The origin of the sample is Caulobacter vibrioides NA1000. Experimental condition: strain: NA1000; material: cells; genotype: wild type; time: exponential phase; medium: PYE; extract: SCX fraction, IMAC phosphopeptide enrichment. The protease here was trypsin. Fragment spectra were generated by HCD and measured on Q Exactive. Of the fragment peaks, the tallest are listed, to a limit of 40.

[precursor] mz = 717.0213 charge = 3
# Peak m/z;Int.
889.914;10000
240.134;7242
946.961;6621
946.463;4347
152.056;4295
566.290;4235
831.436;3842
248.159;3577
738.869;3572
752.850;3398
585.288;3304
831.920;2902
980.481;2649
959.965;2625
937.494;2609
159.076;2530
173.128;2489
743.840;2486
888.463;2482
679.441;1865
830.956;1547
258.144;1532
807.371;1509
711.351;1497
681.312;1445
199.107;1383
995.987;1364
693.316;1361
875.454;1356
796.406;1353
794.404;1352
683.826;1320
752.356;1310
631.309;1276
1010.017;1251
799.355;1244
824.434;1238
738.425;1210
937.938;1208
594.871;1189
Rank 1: ASVLFQHRDDWIDNGFTK
Probability correct: 0.99
Other candidates: -
Modifications: none | Matched intensity: 58% | Bonds covered: 10 of 17 | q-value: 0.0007 | Source protein: TonB-dependent receptor (CCNA_02048, A0A0H3C9P0) | Position in protein: 207-224 | Species: Caulobacter vibrioides | Observed mass: 2148.042 Da | Order taken from the database: A1-S2, F5-Q6, R8-D10, N14-F16, T17-K18
Fragment matches: 248.159 = y2 | 566.290 = y5 | 681.312 = y6 | 794.404 = y7 | 980.481 = y8 | 683.826 = y11²⁺ | 752.356 = y12²⁺ | 889.914 = y14²⁺ | 946.463 = y15²⁺ | 631.309 = y15³⁺ | 995.987 = y16²⁺ | 159.076 = b2 | 258.144 = b3 | 585.288 = b10²⁺ | 743.840 = y12-NH3²⁺ | 807.371 = y13-H2O²⁺ | 937.938 = y15-NH3²⁺ | 240.134 = b3-H2O | 711.351 = p-NH3³⁺ | 946.961 = y15²⁺ isotope